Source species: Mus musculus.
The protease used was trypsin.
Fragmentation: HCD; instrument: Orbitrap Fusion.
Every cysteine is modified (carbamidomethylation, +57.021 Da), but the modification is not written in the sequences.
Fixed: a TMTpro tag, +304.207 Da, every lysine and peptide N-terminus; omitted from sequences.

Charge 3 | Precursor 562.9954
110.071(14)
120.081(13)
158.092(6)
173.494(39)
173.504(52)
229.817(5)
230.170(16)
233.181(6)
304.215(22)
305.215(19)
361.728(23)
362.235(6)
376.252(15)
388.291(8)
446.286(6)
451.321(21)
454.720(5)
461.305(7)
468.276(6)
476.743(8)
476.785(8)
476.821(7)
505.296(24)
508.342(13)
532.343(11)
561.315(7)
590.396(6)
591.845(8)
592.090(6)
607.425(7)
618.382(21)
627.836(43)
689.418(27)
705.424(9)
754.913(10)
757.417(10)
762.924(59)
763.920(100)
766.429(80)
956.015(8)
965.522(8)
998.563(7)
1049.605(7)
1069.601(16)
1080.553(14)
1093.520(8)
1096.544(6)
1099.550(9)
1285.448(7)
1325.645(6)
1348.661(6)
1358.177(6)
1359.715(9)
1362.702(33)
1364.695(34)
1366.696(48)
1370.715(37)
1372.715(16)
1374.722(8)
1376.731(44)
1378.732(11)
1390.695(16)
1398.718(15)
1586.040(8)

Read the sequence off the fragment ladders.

The precursor at m/z 562.9954, charge 3+, has a neutral mass of 1685.964 Da.

From a start of water plus a proton (19.018), the y ions read from the C-terminal end:
y1 451.321: +432.303 = K(+304.21)
y2 607.425: +156.104 = R
y? 998.563: +391.138 = a stretch that the mass alone does not identify
y? 1069.601: +71.038 = A
Spacing between the final y ion and MH+: 617.37 = a stretch that the mass alone does not identify

Starting from a proton (1.007), the b series reads from the N-terminus:
b1 376.252: +375.245 = A with the terminal +304.21
b2 505.296: +129.044 = E
b3 618.382: +113.086 = L/I
b4 689.418: +71.036 = A
b6 965.522: +276.104 = a gap consistent with E + F
b7 1080.553: +115.031 = D
Delta (MH+ - H2O - last b): 588.41 = a gap consistent with K(+304.21) + R

Together the steps give AELA[276.104 Da]DRK, with each open stretch written as its mass. L = Leu or Ile.

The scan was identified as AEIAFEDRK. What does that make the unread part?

- FE: calculated 276.111, observed 276.104
The peptide's calculated mass is 1685.960 Da.

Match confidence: 99%
Peaks accounted for: 451.32 is y_1; 607.43 is y_2; 304.22 is y_2 2+; 361.73 is y_3 2+; 998.56 is y_5; 1069.60 is y_6; 591.85 is y_7 2+; 376.25 is b_1; 505.30 is b_2; 618.38 is b_3; 689.42 is b_4; 965.52 is b_6; 1080.55 is b_7; 590.40 is y_2-NH3; 705.42 is y_3-NH3; 120.08 is imm. F; 305.22 is intact tag